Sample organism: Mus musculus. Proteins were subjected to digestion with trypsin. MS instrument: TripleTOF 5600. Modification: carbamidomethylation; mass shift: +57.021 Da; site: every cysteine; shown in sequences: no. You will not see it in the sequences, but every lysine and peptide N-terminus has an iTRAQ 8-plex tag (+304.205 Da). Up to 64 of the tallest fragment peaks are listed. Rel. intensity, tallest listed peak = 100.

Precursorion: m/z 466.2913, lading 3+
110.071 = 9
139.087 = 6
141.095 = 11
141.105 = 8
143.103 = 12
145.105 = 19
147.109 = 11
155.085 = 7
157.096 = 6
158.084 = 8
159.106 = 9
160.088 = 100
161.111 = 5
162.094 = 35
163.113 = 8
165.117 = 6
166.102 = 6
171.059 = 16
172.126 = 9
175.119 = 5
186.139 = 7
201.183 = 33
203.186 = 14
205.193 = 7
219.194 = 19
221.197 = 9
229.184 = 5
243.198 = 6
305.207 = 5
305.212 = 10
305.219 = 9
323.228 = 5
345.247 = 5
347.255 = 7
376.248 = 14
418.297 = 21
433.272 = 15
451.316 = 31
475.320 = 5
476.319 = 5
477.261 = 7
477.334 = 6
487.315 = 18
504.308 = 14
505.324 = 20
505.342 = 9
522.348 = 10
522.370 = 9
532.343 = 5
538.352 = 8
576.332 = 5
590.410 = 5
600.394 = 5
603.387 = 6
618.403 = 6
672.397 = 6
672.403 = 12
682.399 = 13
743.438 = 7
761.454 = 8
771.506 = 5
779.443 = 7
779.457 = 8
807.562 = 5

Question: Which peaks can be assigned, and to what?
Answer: 451.316 is y1, 538.352 is y2, 682.399 is y4, 779.457 is y5, 418.297 is b1, 505.324 is b2, 618.403 is b3, 761.454 is y5-H2O, 487.315 is b2-H2O, 600.394 is b3-H2O, 477.334 is a2, 590.410 is a3, 305.212 is tag ion

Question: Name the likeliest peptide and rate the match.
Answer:
1. LSLPGSSK - secure